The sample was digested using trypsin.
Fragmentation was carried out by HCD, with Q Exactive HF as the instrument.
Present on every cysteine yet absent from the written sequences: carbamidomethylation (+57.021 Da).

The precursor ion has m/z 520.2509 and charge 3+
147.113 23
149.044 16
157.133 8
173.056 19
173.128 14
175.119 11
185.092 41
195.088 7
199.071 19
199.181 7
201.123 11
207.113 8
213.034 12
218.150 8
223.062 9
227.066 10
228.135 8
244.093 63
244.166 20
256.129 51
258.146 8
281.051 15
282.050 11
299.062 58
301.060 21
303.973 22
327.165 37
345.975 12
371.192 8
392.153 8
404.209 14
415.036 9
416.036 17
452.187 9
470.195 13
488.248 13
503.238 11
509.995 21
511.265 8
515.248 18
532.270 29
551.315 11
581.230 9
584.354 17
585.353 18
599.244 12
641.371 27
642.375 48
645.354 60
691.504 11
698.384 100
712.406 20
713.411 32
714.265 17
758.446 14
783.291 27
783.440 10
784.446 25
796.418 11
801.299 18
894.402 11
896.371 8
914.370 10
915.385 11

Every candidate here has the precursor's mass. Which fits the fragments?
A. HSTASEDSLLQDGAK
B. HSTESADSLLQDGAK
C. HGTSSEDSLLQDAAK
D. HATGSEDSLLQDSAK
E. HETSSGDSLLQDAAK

Option C. Matched b and y ions stand at 2 for A, 2 for B, 12 for C, 2 for D and 10 for E.

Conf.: very high
Fragment matches: 147.11 [y1 +K], 218.15 [y2 +A], 404.21 [y4 +DA], 532.27 [y5 +Q], 645.35 [y6 +L], 758.45 [y7 +L], 195.09 [b2 +HG], 470.20 [b5 +TSS], 599.24 [b6 +E], 714.27 [b7 +D], 801.30 [b8 +S], 914.37 [b9 +L], 201.12 [y2-NH3], 515.25 [y5-NH3], 452.19 [b5-H2O], 581.23 [b6-H2O], 783.29 [b8-H2O], 392.15 [b8-H2O^2], 896.37 [b9-H2O]